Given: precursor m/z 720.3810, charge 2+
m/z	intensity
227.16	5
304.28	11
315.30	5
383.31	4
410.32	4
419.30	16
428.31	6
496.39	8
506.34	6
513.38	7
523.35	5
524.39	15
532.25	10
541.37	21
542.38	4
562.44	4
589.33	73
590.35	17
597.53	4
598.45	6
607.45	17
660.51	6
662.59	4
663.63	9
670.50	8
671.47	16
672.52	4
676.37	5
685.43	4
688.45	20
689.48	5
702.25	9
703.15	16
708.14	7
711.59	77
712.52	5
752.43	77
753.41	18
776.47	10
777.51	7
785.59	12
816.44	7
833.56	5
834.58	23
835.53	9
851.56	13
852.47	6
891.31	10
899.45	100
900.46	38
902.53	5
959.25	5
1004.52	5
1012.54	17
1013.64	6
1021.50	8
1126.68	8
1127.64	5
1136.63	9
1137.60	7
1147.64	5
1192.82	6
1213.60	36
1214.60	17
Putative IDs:
- LLSNLFYGLDER, 99%
Mods: none
Calculated monoisotopic mass: 1438.7456 Da
Error: +1.3 ppm
Bonds covered: 9 of 11
Measured neutral mass: 1438.747 Da
Order not fixed by the main ion series: E11-R12
Assignments:
227.16: b_2+
304.28: y_2+
410.32: b_4-H2O+
419.30: y_3+
428.31: b_4+
513.38: a_5+
523.35: b_5-H2O+
524.39: b_5-NH3+
532.25: y_4+
541.37: b_5+
542.38: b_5+ isotope
589.33: y_5+
590.35: y_5+ isotope
607.45: y_10++
660.51: a_6+
670.50: b_6-H2O+
671.47: b_6-NH3+
672.52: b_6-NH3+ isotope
688.45: b_6+
689.48: b_6+ isotope
711.59: p-H2O++
752.43: y_6+
753.41: y_6+ isotope
833.56: b_7-H2O+
851.56: b_7+
852.47: b_7+ isotope
899.45: y_7+
900.46: y_7+ isotope
1004.52: b_9-NH3+
1012.54: y_8+
1013.64: y_8+ isotope
1021.50: b_9+
1126.68: y_9+
1127.64: y_9+ isotope
1136.63: b_10+
1137.60: b_10+ isotope
1213.60: y_10+
1214.60: y_10+ isotope

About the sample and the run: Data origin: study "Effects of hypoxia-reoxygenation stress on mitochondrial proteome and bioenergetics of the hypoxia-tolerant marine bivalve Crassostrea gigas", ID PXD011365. The sample is from Magallana gigas. Sample conditions: material: gill mitochondria; extract: phosphoprotein-enriched mitochondrial proteins. Protease for the digest: trypsin. Acquired with CID fragmentation. Fragment masses are of low resolution, good to about 0.5 m/z.